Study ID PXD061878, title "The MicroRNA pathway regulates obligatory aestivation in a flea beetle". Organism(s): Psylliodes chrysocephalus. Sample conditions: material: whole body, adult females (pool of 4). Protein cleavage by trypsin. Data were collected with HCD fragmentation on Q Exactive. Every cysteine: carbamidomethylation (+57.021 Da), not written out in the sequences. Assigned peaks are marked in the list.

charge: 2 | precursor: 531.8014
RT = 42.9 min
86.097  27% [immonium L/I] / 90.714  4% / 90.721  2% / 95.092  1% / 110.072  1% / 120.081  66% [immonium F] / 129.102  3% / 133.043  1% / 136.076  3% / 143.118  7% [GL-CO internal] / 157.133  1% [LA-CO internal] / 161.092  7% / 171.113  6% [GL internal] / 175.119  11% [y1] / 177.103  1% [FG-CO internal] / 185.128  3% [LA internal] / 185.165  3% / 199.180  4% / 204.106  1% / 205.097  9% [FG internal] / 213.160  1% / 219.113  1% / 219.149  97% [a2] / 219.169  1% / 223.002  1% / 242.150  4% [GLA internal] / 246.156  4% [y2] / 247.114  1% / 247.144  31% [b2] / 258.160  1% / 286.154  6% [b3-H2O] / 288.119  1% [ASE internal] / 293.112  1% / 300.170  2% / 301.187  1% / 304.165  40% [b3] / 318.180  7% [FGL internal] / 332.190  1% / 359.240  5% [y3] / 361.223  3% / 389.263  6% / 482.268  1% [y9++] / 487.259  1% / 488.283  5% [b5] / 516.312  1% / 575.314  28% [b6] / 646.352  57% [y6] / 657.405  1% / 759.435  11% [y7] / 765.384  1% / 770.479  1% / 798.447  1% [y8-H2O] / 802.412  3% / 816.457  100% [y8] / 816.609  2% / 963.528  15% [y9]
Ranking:
- VFGLASEIAR: very strong
Mods: none
Theoretical neutral mass: 1061.5869 Da
Intensity explained: 90%
Bonds covered: 9 of 9
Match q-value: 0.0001
Precursor neutral mass: 1061.588 Da